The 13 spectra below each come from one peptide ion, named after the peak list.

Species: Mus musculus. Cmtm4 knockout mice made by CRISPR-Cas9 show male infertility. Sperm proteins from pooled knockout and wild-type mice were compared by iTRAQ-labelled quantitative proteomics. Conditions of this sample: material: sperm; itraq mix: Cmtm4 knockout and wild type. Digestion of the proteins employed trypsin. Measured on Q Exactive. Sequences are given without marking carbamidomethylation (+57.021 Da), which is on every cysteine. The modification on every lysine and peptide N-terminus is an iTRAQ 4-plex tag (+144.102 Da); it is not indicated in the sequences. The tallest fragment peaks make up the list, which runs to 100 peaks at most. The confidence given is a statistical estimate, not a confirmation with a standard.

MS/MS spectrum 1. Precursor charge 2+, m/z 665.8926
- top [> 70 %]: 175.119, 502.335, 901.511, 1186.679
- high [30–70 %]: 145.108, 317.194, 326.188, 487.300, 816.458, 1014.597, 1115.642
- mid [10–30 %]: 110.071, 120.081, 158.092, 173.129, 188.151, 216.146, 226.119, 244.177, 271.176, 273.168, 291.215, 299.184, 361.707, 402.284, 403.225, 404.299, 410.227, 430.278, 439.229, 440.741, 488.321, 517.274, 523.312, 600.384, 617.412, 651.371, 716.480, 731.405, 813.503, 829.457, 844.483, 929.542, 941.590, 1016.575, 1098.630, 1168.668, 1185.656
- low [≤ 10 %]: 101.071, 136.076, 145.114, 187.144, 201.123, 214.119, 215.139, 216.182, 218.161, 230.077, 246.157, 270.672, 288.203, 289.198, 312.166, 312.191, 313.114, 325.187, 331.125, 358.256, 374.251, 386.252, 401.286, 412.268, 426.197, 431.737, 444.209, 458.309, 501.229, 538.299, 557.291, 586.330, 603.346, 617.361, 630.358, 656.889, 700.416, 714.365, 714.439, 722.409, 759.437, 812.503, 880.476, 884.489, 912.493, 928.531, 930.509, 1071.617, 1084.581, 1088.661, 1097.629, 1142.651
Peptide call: ATLGINDTLIR
Probability correct: 99%
Fragment assignments:
502.335	y4
175.119	y1
901.511	y8
1115.642	y10
145.108	cleaved tag
487.300	b4
1014.597	y9
317.194	b2
216.146	b1
731.405	y6
188.151	a1
402.284	a3
271.176	y2-NH3
829.457	b7
430.278	b3
600.384	b5
158.092	y1-NH3
844.483	y7
299.184	b2-H2O
912.493	b8-H2O
656.889	prec-H2O^2+
289.198	a2
288.203	y2
617.361	y5
401.286	y3
215.139	int. TL
313.114	int. NDT-H2O
187.144	int. TL-CO
230.077	int. ND
444.209	int. INDT
412.268	b3-H2O
930.509	b8
884.489	y8-NH3
331.125	int. NDT
1097.629	y10-H2O

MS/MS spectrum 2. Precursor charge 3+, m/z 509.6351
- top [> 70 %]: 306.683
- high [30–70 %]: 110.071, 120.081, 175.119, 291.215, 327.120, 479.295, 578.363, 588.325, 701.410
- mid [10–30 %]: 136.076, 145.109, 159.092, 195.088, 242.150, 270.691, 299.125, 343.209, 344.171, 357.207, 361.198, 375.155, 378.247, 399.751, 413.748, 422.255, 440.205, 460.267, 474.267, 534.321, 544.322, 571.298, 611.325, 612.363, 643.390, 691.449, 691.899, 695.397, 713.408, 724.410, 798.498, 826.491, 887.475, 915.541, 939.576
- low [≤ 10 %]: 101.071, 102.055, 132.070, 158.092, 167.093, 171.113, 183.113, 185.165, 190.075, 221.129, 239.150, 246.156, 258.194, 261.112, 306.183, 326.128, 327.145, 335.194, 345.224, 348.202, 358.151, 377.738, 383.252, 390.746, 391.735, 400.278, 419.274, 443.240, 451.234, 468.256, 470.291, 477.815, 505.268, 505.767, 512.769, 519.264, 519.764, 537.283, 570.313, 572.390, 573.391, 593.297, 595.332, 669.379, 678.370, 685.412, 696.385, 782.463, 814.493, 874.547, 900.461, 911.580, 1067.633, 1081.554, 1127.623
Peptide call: VRPDTIIQVWR
Probability correct: 99%
Fragment assignments:
306.683	b4^2+
588.325	y4
175.119	y1
701.410	y5
159.092	immonium W
460.267	y3
357.207	b5^2+
826.491	b6
612.363	b4
713.408	b5
915.541	y7
145.109	cleaved tag
695.397	b5-H2O
344.171	y2-NH3
571.298	y4-NH3
413.748	b6^2+
798.498	a6
361.198	y2
939.576	b7
242.150	int. IQ
534.321	b8^2+
383.252	b2-NH3
470.291	b7^2+
158.092	y1-NH3
696.385	b5-NH3
348.202	b5-H2O^2+
595.332	b4-NH3
814.493	y6
101.071	immonium Q
570.313	y4-H2O
1067.633	b8
443.240	y3-NH3
911.580	a7
685.412	a5
1127.623	y9
400.278	b2

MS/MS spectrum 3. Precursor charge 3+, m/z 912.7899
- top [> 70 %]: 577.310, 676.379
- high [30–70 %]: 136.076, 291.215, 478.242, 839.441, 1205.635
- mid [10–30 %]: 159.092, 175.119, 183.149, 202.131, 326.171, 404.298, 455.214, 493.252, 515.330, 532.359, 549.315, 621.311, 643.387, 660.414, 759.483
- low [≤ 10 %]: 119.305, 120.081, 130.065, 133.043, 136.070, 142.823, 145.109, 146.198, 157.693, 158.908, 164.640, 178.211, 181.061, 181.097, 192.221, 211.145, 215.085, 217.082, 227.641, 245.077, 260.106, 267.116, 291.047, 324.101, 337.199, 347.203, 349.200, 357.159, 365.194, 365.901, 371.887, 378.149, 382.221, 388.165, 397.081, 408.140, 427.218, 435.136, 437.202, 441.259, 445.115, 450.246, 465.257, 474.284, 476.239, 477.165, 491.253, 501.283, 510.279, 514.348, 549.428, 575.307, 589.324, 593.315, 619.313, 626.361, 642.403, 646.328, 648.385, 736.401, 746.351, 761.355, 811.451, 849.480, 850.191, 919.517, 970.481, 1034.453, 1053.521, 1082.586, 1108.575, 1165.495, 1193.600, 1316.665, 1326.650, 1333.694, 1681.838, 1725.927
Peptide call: GFEVVYMTEPIDEYCVQQLK
Probability correct: 99%
Fragment assignments:
676.379	b5
577.310	b4
478.242	b3
291.215	y1
839.441	b6
136.076	immonium Y
404.298	y2
183.149	int. PI-CO
326.171	int. PID
493.252	int. VVYM
643.387	y4-NH3
515.330	y3-NH3
660.414	y4
455.214	int. EPID
759.483	y5
532.359	y3
549.315	a4
202.131	b1
145.109	cleaved tag
919.517	y6
349.200	b2
245.077	int. DE
1082.586	y7
1053.521	b8-H2O
260.106	int. CV
514.348	y3-H2O
1326.650	y9
450.246	a3
648.385	a5
324.101	int. YC
120.081	immonium F
211.145	int. PI
811.451	a6
388.165	int. CVQ
970.481	b7
1193.600	y8-H2O
642.403	y4-H2O
408.140	int. DEY
491.253	int. EVVY
217.082	int. DE-CO
133.043	immonium C(cam)

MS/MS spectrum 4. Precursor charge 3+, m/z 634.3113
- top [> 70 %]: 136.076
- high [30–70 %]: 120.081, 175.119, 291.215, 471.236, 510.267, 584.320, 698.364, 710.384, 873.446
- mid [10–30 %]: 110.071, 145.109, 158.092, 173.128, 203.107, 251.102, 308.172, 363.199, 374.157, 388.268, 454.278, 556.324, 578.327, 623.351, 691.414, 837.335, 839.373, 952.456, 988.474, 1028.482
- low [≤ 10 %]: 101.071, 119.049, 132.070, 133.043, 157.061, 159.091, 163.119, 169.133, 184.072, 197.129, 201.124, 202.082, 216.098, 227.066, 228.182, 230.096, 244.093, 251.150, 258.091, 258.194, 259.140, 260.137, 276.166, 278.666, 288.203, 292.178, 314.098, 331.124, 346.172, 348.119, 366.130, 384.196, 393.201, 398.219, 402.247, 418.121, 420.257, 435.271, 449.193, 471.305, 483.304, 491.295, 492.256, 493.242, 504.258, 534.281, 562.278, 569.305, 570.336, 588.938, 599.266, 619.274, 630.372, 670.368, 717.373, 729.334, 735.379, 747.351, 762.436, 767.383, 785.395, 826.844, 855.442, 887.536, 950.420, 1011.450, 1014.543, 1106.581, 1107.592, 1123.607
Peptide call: YYINSQDYSIFSTR
Probability correct: 99%
Fragment assignments:
136.076	immonium Y
510.267	y4
471.236	b2
710.384	y6
584.320	b3
175.119	y1
120.081	immonium F
698.364	b4
873.446	y7
145.109	cleaved tag
623.351	y5
988.474	y8
308.172	b1
363.199	y3
1028.482	b7
556.324	a3
173.128	int. SI-CO
251.102	int. YS
158.092	y1-NH3
259.140	y2-NH3
785.395	b5
346.172	y3-NH3
767.383	b5-H2O
276.166	y2
493.242	y4-NH3
201.124	int. SI
348.119	int. DYS-H2O
101.071	immonium Q
216.098	int. SQ
331.124	int. SQD
1011.450	b7-NH3
492.256	y4-H2O
366.130	int. DYS
855.442	y7-H2O
184.072	int. NS-H2O
244.093	int. QD
202.082	int. NS
670.368	a4

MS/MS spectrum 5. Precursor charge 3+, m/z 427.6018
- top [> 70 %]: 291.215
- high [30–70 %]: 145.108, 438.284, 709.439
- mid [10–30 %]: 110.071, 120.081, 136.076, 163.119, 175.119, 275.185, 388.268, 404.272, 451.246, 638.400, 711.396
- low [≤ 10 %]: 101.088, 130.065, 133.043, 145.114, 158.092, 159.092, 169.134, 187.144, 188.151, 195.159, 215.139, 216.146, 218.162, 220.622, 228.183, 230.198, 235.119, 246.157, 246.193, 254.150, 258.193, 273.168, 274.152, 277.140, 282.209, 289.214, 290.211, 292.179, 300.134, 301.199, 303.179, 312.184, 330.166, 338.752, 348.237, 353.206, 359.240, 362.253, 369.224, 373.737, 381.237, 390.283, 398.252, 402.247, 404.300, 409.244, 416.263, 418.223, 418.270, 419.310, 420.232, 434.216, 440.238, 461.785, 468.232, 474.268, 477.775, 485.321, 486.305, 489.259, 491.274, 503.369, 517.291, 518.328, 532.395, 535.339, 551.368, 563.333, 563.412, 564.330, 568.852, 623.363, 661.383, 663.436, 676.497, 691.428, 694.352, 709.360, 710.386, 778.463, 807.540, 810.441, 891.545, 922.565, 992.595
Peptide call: TLDMIKK
Probability correct: 99%
Fragment assignments:
291.215	y1
145.108	cleaved tag
404.272	y4^2+
474.268	b3
563.412	y2
218.162	a1
246.157	b1
518.328	y6^2+
461.785	y5^2+
922.565	y5
338.752	y3^2+
359.240	b2
807.540	y4
282.209	y2^2+
676.497	y3

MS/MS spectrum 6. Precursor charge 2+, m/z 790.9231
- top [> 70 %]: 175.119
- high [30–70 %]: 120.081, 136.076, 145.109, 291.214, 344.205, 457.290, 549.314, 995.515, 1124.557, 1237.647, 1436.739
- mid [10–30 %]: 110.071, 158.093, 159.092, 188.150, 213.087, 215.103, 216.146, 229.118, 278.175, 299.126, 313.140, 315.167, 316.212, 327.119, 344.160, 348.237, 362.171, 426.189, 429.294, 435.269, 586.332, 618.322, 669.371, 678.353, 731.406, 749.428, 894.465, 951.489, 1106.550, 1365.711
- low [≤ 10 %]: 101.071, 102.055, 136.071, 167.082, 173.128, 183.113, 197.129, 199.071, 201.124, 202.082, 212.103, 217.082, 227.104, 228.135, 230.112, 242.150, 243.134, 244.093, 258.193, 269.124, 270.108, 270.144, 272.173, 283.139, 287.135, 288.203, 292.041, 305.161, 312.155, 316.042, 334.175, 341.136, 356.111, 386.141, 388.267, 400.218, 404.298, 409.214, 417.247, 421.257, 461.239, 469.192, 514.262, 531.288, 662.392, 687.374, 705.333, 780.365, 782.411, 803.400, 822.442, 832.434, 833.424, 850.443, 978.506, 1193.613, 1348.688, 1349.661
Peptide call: AQLETYISNLER
Probability correct: 99%
Fragment assignments:
175.119	y1
1124.557	y9
136.076	immonium Y
995.515	y8
344.205	b2
145.109	cleaved tag
1237.647	y10
457.290	b3
216.146	b1
1365.711	y11
586.332	b4
158.093	y1-NH3
731.406	y6
188.150	a1
618.322	y5
894.465	y7
669.371	b5-H2O
429.294	a3
1106.550	y9-H2O
316.212	a2
315.167	int. ISN
687.374	b5
201.124	int. IS
832.434	b6-H2O
833.424	b6-NH3
1348.688	y11-NH3
400.218	y3-NH3
514.262	y4-NH3
531.288	y4
101.071	immonium Q
228.135	int. NL
850.443	b6
102.055	immonium E
782.411	prec-NH3^2+
183.113	int. IS-H2O
287.135	y2-NH3
173.128	int. IS-CO
202.082	int. SN
243.134	int. LE
242.150	int. QL
417.247	y3

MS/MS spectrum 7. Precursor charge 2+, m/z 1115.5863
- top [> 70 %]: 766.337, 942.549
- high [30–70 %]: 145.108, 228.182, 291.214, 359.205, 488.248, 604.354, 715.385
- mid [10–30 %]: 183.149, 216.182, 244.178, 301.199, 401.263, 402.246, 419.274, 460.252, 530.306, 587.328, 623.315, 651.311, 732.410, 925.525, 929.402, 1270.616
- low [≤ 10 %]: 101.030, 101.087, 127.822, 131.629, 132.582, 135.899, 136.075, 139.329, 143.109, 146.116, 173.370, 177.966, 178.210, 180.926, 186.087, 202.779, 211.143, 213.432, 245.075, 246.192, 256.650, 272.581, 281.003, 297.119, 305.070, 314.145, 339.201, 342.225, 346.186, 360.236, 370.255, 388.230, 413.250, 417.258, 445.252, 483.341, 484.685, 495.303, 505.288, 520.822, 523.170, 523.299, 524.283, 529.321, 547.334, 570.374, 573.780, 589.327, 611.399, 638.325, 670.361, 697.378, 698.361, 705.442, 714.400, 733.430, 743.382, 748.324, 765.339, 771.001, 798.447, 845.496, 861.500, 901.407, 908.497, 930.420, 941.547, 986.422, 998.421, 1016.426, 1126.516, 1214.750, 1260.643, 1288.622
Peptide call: VDEYDYSKPIQGQQK
Probability correct: 99%
Fragment assignments:
766.337	b5
942.549	y7
145.108	cleaved tag
359.205	b2
488.248	b3
604.354	y4
291.214	y1
715.385	y5-NH3
419.274	y2
402.246	y2-NH3
460.252	a3
732.410	y5
651.311	b4
244.178	b1
530.306	y3-NH3
925.525	y7-NH3
216.182	a1
587.328	y4-NH3
401.263	y2-H2O
623.315	a4
929.402	b6
183.149	int. PI-CO
1270.616	b8-H2O
547.334	y3
523.299	int. YSK
339.201	int. PIQ
998.421	b7-H2O
524.283	int. PIQGQ
845.496	y6
1288.622	b8
638.325	int. DYSK
1016.426	b7
505.288	int. YSK-H2O
529.321	y3-H2O
342.225	int. SK-H2O
1214.750	y8
314.145	int. QGQ
483.341	int. KPI
901.407	a6
360.236	int. SK
211.143	int. PI
1260.643	a8
570.374	int. SKPI
370.255	int. KP
748.324	b5-H2O
136.075	immonium Y
611.399	int. KPIQ
523.170	int. DEYD
245.075	int. DE
186.087	int. QG

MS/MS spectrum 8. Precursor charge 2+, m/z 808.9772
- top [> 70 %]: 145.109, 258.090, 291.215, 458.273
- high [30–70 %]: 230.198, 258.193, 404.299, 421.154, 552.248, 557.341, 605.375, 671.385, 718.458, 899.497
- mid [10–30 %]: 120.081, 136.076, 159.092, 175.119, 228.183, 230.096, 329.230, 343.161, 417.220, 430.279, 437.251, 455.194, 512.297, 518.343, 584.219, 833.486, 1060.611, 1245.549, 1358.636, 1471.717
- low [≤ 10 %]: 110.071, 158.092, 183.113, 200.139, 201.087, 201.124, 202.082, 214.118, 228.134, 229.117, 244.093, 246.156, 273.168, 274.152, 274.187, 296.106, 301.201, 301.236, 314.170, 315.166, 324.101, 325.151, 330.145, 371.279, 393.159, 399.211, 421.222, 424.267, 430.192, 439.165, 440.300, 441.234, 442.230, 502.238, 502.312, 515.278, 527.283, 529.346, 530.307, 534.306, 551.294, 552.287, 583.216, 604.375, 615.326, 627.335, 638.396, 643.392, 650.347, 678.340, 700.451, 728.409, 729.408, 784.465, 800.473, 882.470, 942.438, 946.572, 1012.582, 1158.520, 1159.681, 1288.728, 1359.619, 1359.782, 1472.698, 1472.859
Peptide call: LAEVNIDISNIK
Probability correct: 99%
Fragment assignments:
458.273	b3
145.109	cleaved tag
291.215	y1
258.193	b1
671.385	b5
605.375	y4
230.198	a1
404.299	y2
557.341	b4
718.458	y5
899.497	b7
833.486	y6
430.279	a3
329.230	b2
518.343	y3
1060.611	y8
343.161	int. EVN
228.134	int. NI
1159.681	y9
946.572	y7
201.124	int. IS
643.392	a5
784.465	b6
529.346	a4
325.151	int. EVN-H2O
442.230	int. VNID
183.113	int. IS-H2O
229.117	int. EV
200.139	int. NI-CO
202.082	int. SN
201.087	int. AE
214.118	int. VN
1012.582	b8
274.187	y1-NH3
430.192	int. DISN
882.470	b7-NH3
1288.728	y10
301.236	a2
700.451	y5-H2O
315.166	int. ISN

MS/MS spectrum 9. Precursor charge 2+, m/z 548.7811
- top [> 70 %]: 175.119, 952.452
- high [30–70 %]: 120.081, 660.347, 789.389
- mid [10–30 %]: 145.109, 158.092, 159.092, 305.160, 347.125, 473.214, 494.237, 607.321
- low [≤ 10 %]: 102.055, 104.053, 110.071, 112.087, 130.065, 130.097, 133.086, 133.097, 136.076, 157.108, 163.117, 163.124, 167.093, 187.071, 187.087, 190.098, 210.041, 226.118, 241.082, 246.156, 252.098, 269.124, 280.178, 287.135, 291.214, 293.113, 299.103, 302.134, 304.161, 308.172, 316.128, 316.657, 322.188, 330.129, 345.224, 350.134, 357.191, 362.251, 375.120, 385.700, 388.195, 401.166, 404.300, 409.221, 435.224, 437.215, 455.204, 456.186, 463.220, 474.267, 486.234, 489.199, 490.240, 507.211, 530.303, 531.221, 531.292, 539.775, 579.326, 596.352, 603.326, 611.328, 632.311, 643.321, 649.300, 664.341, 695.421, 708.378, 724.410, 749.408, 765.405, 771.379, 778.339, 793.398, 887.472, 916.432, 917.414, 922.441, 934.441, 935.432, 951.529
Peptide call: YEGIWER
Probability correct: 99%
Fragment assignments:
175.119	y1
789.389	y6
660.347	y5
158.092	y1-NH3
494.237	b3
607.321	b4
159.092	immonium W
145.109	cleaved tag
473.214	y3-NH3
579.326	a4
308.172	b1
490.240	y3
136.076	immonium Y
112.087	immonium R-NH3
771.379	y6-H2O
316.128	int. WE
287.135	y2-NH3
280.178	a1
437.215	b2
793.398	b5
304.161	y2
539.775	prec-H2O^2+
603.326	y4
922.441	b6
486.234	int. EGIW
409.221	a2
157.108	y1-H2O
765.405	a5
102.055	immonium E
643.321	y5-NH3
357.191	int. GIW
187.071	int. EG

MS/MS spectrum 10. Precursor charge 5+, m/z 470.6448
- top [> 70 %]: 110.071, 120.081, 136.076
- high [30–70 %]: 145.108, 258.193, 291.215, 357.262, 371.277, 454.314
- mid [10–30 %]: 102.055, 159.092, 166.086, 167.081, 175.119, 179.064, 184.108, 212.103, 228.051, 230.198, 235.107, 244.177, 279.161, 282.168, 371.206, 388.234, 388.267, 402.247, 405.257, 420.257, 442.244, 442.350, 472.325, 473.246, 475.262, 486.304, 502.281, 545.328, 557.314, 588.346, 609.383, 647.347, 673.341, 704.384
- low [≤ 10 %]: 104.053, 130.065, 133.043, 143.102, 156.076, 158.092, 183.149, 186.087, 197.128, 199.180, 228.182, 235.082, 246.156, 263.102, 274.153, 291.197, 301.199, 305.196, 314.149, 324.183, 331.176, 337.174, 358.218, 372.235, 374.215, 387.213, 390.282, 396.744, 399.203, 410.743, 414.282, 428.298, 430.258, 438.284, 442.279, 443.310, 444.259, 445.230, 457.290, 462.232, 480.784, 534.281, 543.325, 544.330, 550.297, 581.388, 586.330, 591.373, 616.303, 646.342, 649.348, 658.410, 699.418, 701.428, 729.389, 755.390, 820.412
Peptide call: HYLDFINHYANLFHEK
Probability correct: 99%
Fragment assignments:
120.081	immonium F
110.071	immonium H
136.076	immonium Y
291.215	y1
145.108	cleaved tag
420.257	y2
557.314	y3
673.341	b4
279.161	y3^2+
282.168	b1
402.247	y2-H2O
102.055	immonium E
704.384	y4
337.174	b4^2+
820.412	b5
462.232	int. YANL
445.230	b2

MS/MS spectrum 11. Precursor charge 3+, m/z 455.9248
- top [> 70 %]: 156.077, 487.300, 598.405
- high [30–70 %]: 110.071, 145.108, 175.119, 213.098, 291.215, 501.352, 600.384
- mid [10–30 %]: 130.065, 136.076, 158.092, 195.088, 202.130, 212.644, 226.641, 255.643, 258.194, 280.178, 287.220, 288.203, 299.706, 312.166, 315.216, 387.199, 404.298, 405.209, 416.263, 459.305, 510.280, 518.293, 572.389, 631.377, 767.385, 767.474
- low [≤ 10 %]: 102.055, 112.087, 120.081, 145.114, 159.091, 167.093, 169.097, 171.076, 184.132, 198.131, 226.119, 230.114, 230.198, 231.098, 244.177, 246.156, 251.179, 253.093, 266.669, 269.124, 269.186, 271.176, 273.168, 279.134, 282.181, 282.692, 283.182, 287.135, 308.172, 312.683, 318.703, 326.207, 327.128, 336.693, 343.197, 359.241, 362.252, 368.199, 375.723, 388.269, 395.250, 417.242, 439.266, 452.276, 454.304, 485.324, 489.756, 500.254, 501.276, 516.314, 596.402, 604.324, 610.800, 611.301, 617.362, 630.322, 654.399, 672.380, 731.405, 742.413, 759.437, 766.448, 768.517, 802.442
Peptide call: IHDPQLLTER
Probability correct: 99%
Fragment assignments:
175.119	y1
110.071	immonium H
145.108	cleaved tag
510.280	b3
518.293	y4
631.377	y5
405.209	y3
258.194	b1
158.092	y1-NH3
255.643	b3^2+
387.199	y3-H2O
742.413	y6-NH3
230.198	a1
102.055	immonium E
368.199	b5^2+
759.437	y6
395.250	b2
198.131	b2^2+
112.087	immonium R-NH3
287.135	y2-NH3

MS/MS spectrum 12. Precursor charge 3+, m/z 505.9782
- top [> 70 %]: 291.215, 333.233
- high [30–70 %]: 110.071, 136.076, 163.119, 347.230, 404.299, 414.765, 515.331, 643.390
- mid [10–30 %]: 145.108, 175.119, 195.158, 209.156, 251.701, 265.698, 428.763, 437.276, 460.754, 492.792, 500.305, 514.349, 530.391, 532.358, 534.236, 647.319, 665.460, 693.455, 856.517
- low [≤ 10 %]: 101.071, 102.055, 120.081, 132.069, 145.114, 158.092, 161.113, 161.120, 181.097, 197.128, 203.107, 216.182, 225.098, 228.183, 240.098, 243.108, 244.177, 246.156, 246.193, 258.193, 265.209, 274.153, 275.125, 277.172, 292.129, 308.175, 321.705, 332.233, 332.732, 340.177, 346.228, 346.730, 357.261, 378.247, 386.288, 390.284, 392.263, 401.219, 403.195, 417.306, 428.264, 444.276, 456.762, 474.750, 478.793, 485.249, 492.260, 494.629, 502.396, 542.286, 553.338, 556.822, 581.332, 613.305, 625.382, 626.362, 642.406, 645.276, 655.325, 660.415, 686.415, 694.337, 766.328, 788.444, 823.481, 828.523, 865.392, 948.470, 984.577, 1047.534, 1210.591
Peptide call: KLYYQQLK
Probability correct: 99%
Fragment assignments:
291.215	y1
136.076	immonium Y
404.299	y2
347.230	b3^2+
515.331	y3-NH3
643.390	y4-NH3
145.108	cleaved tag
265.698	b2^2+
209.156	b1^2+
693.455	b3
492.792	b5^2+
514.349	y3-H2O
532.358	y3
665.460	a3
500.305	prec-NH3^3+
530.391	b2
428.763	b4^2+
856.517	b4
101.071	immonium Q
828.523	a4
417.306	b1
823.481	y5
660.415	y4
984.577	b5
642.406	y4-H2O
292.129	int. YQ
502.396	a2
386.288	y2-H2O
556.822	b6^2+

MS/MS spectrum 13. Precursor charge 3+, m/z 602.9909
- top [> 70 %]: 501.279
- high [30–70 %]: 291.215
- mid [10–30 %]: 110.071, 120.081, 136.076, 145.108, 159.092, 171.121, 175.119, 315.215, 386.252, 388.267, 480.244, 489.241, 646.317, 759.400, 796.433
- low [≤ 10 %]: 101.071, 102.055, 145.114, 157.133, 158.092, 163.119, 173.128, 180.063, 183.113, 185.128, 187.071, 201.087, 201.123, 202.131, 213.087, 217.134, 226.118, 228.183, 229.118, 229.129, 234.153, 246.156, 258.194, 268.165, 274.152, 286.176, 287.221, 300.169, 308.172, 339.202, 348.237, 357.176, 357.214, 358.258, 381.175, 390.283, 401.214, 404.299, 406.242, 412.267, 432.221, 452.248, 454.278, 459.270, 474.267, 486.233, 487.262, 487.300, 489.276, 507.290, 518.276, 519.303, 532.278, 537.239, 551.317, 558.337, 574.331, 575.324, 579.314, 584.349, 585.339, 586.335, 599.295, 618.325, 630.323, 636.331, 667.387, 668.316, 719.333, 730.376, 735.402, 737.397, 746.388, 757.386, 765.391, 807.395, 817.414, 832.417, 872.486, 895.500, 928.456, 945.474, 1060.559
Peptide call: ISEGDLIAEVETDK
Probability correct: 90%
Fragment assignments:
291.215	y1
646.317	b5
759.400	b6
145.108	cleaved tag
507.290	y3
636.331	y4
102.055	immonium E
872.486	b7
489.276	y3-H2O
406.242	y2
258.194	b1
735.402	y5
630.323	y10-NH3^2+
618.325	y4-H2O
474.267	b3